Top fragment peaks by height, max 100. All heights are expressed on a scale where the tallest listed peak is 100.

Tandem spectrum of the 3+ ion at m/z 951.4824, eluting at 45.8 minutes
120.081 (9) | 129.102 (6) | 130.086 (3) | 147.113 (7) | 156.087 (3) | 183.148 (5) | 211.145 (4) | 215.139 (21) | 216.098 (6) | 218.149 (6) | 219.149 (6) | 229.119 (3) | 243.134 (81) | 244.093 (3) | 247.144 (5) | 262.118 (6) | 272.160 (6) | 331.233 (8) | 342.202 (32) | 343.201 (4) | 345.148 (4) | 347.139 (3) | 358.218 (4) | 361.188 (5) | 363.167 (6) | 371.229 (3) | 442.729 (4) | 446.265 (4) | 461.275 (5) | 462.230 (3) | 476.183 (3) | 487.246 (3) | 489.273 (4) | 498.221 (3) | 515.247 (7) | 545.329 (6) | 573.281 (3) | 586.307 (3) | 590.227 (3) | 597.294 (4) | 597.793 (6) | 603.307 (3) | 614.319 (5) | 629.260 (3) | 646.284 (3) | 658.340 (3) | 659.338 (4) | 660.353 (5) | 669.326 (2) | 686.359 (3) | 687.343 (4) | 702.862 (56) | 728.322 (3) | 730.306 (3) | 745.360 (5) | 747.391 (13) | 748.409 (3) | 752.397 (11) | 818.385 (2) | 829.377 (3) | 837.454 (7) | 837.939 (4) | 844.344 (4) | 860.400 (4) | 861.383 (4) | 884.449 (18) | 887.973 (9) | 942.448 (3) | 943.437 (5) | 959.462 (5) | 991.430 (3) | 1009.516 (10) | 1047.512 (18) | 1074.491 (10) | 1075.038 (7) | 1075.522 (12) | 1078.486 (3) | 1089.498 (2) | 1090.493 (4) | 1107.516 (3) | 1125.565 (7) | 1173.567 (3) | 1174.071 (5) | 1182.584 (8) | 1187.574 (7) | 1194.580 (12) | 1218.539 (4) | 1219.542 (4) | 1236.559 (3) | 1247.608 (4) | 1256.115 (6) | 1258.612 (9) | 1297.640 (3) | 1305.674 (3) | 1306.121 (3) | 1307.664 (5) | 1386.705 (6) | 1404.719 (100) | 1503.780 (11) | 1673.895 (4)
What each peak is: 147.113: y1 +K | 218.149: y2 +A | 331.233: y3 +L | 446.265: y4 +D | 545.329: y5 +V | 660.353: y6 +D | 747.391: y7 +S | 884.449: y8 +H | 442.729: y8++ | 1047.512: y9 +Y | 1194.580: y10 +F | 597.793: y10++ | 1307.664: y11 +L | 1404.719: y12 +P | 702.862: y12++ | 1503.780: y13 +V | 752.397: y13++ | 1673.895: y15 +GL | 837.454: y15++ | 887.973: y16++ +T | 1009.516: y18++ +NE | 1075.038: y19++ +M | 1125.565: y20++ +T | 1182.584: y21++ +N | 1256.115: y22++ +F | 243.134: b2 +IE | 342.202: b3 +V | 489.273: b4 +F | 603.307: b5 +N | 1078.486: b9 | 1236.559: b11 +TG | 129.102: y1-H2O | 130.086: y1-NH3 | 1386.705: y12-H2O | 1173.567: y21-H2O++ | 1174.071: y21-NH3++ | 1247.608: y22-NH3++ | 686.359: b6-H2O | 687.343: b6-NH3 | 818.385: b7-NH3 | 1218.539: b11-H2O | 1219.542: b11-NH3 | 215.139: a2 | 461.275: a4 | 183.148: int PL-CO | 211.145: int PL | 216.098: int NT | 219.149: int VF-CO | 229.119: int EV | 244.093: int NE | 247.144: int VF | 262.118: int FN | 272.160: int TGL | 347.139: int NTM | 361.188: int VFN | 363.167: int FNT | 371.229: int TGLV | 476.183: int TMNE | 658.340: int PLFYH | 120.081: Imm-F
Proposed peptide: IEVFNTMNETGLVPLFYHSDVDLAK, confident
Mods: none
From protein: KDPG and KHG aldolase (Celly_2364, F0RGX8)
Species: Cellulophaga lytica
Residues the ladder does not order: I1-E2, N8-E9

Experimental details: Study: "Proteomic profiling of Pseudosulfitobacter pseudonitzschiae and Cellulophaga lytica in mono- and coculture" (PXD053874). Species in the dataset: Cellulophaga lytica and Pseudosulfitobacter pseudonitzschiae. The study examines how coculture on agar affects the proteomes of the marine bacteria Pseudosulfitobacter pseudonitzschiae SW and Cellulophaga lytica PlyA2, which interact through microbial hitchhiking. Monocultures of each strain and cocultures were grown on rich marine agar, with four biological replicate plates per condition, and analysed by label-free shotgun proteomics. Experimental condition: material: cells from agar colonies; medium: RMAR agar (1.2% agar). Proteins were proteolysed with trypsin. MS instrument: Orbitrap Exploris 480 | fragmentation: HCD.